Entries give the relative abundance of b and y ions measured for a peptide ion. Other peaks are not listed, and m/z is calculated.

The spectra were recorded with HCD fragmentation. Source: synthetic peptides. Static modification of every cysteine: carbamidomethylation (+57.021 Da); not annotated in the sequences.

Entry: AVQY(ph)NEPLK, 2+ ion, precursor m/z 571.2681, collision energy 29
147.11=17 (y1)
171.11=46 (b2)
260.20=6 (y2)
299.17=10 (b3)
357.25=57 (y3)
486.22=71 (y7^2)
486.29=7 (y4)
535.75=29 (y8^2)
542.20=4 (b4)
600.34=16 (y5)
656.24=1 (b5)
785.29=6 (b6)
843.36=79 (y6)
971.42=100 (y7)
995.42=1 (b8)

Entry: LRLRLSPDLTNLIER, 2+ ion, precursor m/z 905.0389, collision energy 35
175.12=95 (y1)
270.19=7 (b2)
304.16=7 (y2)
383.28=5 (b3)
417.25=6 (y3)
476.29=17 (b8^2)
530.33=7 (y4)
539.38=6 (b4)
640.38=11 (b11^2)
644.37=5 (y5)
652.46=2 (b5)
696.92=14 (b12^2)
713.90=5 (y12^2)
745.42=5 (y6)
753.46=15 (b13^2)
770.45=11 (y13^2)
817.98=37 (b14^2)
836.55=3 (b7)
848.50=3 (y14^2)
858.50=100 (y7)
951.57=44 (b8)
1070.58=16 (y9)
1157.62=15 (y10)
1270.70=20 (y11)
1279.75=2 (b11)
1505.92=3 (b13)
1634.96=25 (b14)

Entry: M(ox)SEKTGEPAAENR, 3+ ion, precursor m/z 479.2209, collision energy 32
175.12=24 (y1)
235.07=7 (b2)
245.12=6 (y4^2)
289.16=36 (y2)
329.17=94 (y6^2)
364.12=6 (b3)
390.17=8 (b7^2)
418.20=23 (y3)
438.69=12 (b8^2)
489.24=100 (y4)
560.28=87 (y5)
644.81=7 (y12^2)
650.28=10 (b6)
657.33=86 (y6)
779.32=19 (b7)
843.40=7 (y8)
944.44=12 (y9)

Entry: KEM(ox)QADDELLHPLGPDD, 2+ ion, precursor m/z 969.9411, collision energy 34
249.07=3 (y2)
258.14=4 (b2)
346.12=42 (y3)
403.15=62 (y4)
405.18=2 (b3)
516.23=16 (y5)
533.24=2 (b4)
538.73=1 (b9^2)
595.27=8 (b10^2)
604.28=3 (b5)
613.28=100 (y6)
663.80=13 (b11^2)
712.33=4 (b12^2)
719.30=4 (b6)
750.34=13 (y7)
768.87=4 (b13^2)
797.38=4 (b14^2)
834.33=6 (b7)
863.43=4 (y8)
903.42=2 (b16^2)
963.37=7 (b8)
976.51=4 (y9)
1076.46=12 (b9)
1105.55=4 (y10)
1189.54=17 (b10)
1220.58=3 (y11)
1326.60=8 (b11)
1335.61=4 (y12)
1406.64=3 (y13)

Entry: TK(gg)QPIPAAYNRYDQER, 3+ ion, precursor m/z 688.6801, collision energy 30
175.12=3 (y1)
344.19=10 (b2)
432.22=6 (y3)
472.25=16 (b3)
643.30=2 (y10^2)
682.39=1 (b5)
691.83=22 (y11^2)
748.37=3 (y12^2)
796.89=100 (y13^2)
860.92=38 (y14^2)

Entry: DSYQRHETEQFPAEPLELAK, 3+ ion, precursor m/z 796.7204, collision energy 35
147.11=21 (y1)
203.07=4 (b2)
218.15=17 (y2)
331.23=15 (y3)
335.71=2 (y6^2)
366.13=2 (b3)
394.18=12 (b6^2)
458.70=27 (b7^2)
460.28=13 (y4)
484.28=26 (y9^2)
509.22=29 (b8^2)
557.81=3 (y10^2)
573.36=3 (y5)
573.74=56 (b9^2)
637.77=100 (b10^2)
650.29=16 (b5)
670.41=63 (y6)
711.31=23 (b11^2)
759.83=3 (b12^2)
787.35=17 (b6)
795.35=7 (b13^2)
799.46=12 (y7)
859.87=11 (b14^2)
870.49=17 (y8)
908.40=2 (b15^2)
916.39=13 (b7)
967.55=56 (y9)
1017.44=2 (b8)
1029.46=2 (b17^2)
1114.61=6 (y10)
1146.48=14 (b9)
1274.54=7 (b10)
1421.61=4 (b11)

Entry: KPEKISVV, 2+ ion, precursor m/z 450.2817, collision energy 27
118.09=17 (y1)
217.15=14 (y2)
226.15=9 (b2)
304.19=2 (y3)
342.21=2 (b6^2)
355.20=18 (b3)
386.23=24 (y7^2)
391.74=43 (b7^2)
483.29=5 (b4)
545.37=6 (y5)
596.38=16 (b5)
674.41=13 (y6)
683.41=15 (b6)
771.46=100 (y7)
782.48=22 (b7)

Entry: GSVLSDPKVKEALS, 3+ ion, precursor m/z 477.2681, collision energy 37
106.05=23 (y1)
145.06=25 (b2)
219.13=21 (y2)
244.13=12 (b3)
357.21=7 (b4)
387.74=5 (y7^2)
436.27=100 (y8^2)
444.25=1 (b5)
493.78=4 (y9^2)
537.30=13 (y10^2)
547.31=18 (y5)
593.84=21 (y11^2)
643.37=3 (y12^2)
646.38=28 (y6)
774.47=15 (y7)
784.42=2 (b8)
871.52=27 (y8)
986.55=2 (y9)
1073.58=3 (y10)

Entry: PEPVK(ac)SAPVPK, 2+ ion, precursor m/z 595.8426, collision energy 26
147.11=1 (y1)
227.10=23 (b2)
244.17=25 (y2)
324.16=1 (b3)
423.22=2 (b4)
434.27=1 (y8^2)
440.29=3 (y4)
482.79=100 (y9^2)
511.32=2 (y5)
547.32=2 (y10^2)
593.33=3 (b5)
598.36=7 (y6)
680.36=1 (b6)
751.40=4 (b7)
768.46=8 (y7)
867.53=2 (y8)
947.52=10 (b9)
964.58=46 (y9)
1093.63=2 (y10)

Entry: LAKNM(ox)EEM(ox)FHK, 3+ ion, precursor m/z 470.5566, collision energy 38
147.11=57 (y1)
185.13=29 (b2)
284.17=100 (y2)
287.65=2 (b5^2)
289.64=2 (y4^2)
418.68=2 (y6^2)
427.27=10 (b4)
431.24=41 (y3)
492.20=6 (y7^2)
549.22=10 (y8^2)
563.75=8 (b9^2)
574.30=2 (b5)
578.28=34 (y4)
613.27=15 (y9^2)
648.79=15 (y10^2)
707.32=28 (y5)
836.36=29 (y6)
983.40=7 (y7)
1097.44=17 (y8)

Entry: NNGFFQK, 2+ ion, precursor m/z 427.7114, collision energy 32
147.11=71 (y1)
229.09=28 (b2)
275.17=40 (y2)
286.11=11 (b3)
422.24=100 (y3)
569.31=24 (y4)
626.33=62 (y5)
740.37=18 (y6)

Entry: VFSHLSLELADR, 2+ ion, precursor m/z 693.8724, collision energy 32
175.12=38 (y1)
247.14=11 (b2)
290.15=4 (y2)
334.18=3 (b3)
471.24=21 (b4)
474.27=12 (y4)
527.29=37 (y9^2)
570.80=34 (y10^2)
584.32=16 (b5)
603.31=10 (y5)
644.34=18 (y11^2)
671.35=4 (b6)
716.39=17 (y6)
803.43=100 (y7)
913.48=4 (b8)
916.51=68 (y8)
1053.57=11 (y9)
1097.60=2 (b10)
1140.60=20 (y10)
1212.63=2 (b11)
1287.67=2 (y11)

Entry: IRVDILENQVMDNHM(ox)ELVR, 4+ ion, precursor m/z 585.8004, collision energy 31
175.12=13 (y1)
242.65=2 (b4^2)
270.19=2 (b2)
274.19=4 (y2)
299.19=1 (b5^2)
355.73=2 (b6^2)
369.26=1 (b3)
387.27=7 (y3)
400.71=6 (y6^2)
420.25=2 (b7^2)
457.73=12 (y7^2)
477.27=5 (b8^2)
484.29=50 (b4)
515.24=15 (y8^2)
516.31=8 (y4)
541.30=7 (b9^2)
580.76=69 (y9^2)
590.84=1 (b10^2)
597.37=100 (b5)
630.30=42 (y10^2)
663.35=7 (y5)
694.33=5 (y11^2)
710.46=54 (b6)
751.35=11 (y12^2)
800.41=4 (y6)
815.87=5 (y13^2)
839.50=31 (b7)
914.45=4 (y7)
953.54=8 (b8)
1029.48=6 (y8)
1081.60=5 (b9)
1160.52=6 (y9)
1259.59=2 (y10)